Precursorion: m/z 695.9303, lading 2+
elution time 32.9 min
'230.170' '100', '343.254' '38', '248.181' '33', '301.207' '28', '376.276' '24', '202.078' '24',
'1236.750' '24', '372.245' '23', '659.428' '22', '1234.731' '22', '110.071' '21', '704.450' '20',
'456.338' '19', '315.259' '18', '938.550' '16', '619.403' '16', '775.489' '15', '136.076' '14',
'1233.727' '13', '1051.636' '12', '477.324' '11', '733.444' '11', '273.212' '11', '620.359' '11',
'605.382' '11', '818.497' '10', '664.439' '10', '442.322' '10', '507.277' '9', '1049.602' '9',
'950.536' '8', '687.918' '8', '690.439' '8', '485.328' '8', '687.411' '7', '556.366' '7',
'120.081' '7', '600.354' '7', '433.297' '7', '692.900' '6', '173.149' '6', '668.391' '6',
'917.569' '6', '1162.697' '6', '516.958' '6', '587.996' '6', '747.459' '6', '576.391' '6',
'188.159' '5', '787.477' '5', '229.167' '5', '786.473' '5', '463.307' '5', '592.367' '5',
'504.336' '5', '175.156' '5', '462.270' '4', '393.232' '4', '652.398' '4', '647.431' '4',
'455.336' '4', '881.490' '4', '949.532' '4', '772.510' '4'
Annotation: cleaved tag 230.170, a1 315.259, b1 343.254, y1 376.276, y2 433.297, b2 442.322, y3 504.336, b3 556.366, y4 605.382, b4 687.411, y5 704.450, b5 786.473, y7 949.532
Peptide candidates:
1) [TMT6plex]-LVNMVTAGK[TMT6plex]	99%
Molecular formula: C56[13C]8H113N13[15N]2O16S
Calculated monoisotopic mass: 1389.8420 Da
Precursor mass error: +2.9 ppm
Bonds covered: 8 of 8
Neutral mass: 1389.846 Da
Cleavage: one end was not made by the enzyme

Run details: The material is from Chryseobacterium sp. P567. Recorded for this sample: strain: WX1; material: cells; time: 24 h; medium: doxycycline degradation medium. The proteins had been digested by trypsin. MS instrument: Orbitrap Exploris 480 | fragmentation: HCD.